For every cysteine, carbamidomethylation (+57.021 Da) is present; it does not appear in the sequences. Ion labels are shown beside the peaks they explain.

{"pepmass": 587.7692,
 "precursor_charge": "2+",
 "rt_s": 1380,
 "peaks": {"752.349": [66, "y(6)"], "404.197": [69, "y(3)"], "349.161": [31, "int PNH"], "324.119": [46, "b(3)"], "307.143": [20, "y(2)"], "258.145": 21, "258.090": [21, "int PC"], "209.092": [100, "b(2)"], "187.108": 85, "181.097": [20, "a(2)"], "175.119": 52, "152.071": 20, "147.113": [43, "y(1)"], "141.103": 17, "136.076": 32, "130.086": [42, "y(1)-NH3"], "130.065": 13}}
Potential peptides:
1. [Gln->pyro-Glu]-QPDVPNHPCK (0.99)
Molecular formula: C50H75N15O16S; Precursor mass error: +0.1 ppm; Intensity explained: 66%; Bond coverage: 6 of 9; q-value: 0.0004

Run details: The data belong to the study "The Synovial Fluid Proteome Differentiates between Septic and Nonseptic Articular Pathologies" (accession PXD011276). Derived from Equus caballus. Sample conditions: material: synovial fluid; health: healthy; collection: post mortem, abattoir; extract: ProteoMiner low-abundance protein enrichment, on-bead tryptic digest. Digestion enzyme: trypsin. Mass spectrometer: Q Exactive.